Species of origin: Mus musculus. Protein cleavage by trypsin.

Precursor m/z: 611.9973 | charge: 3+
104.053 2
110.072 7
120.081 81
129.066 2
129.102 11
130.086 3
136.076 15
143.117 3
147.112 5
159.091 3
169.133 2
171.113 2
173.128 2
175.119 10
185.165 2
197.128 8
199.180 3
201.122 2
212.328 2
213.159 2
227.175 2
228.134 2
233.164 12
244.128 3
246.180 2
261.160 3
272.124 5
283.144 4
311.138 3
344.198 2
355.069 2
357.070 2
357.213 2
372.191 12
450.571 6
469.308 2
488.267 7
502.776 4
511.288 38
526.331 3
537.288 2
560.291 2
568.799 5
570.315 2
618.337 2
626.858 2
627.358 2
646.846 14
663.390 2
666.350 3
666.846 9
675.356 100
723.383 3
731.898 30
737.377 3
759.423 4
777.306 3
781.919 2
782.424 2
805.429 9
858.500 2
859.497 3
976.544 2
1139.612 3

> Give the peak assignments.
immonium F: 120.081
LG-CO internal: 143.117
immonium W: 159.091
LG internal: 171.113
y1: 175.119
a2: 197.128
LGG internal: 228.134
IF-CO internal: 233.164
DK internal: 244.128
IF internal: 261.160
GVD internal: 272.124
a3: 344.198
b3: 372.191
y12+++: 488.267
y7-NH3++: 502.776
y7++: 511.288
y13+++: 537.288
y8-NH3++: 560.291
y8++: 568.799
y9++: 618.337
y10++: 646.846
y11-H2O++: 666.350
y11-NH3++: 666.846
y11++: 675.356
y12-NH3++: 723.383
y12++: 731.898
y5: 737.377
y13++: 805.429

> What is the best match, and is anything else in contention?
* [-17.0265]-QIFLGGVDKRTQFWR | 99%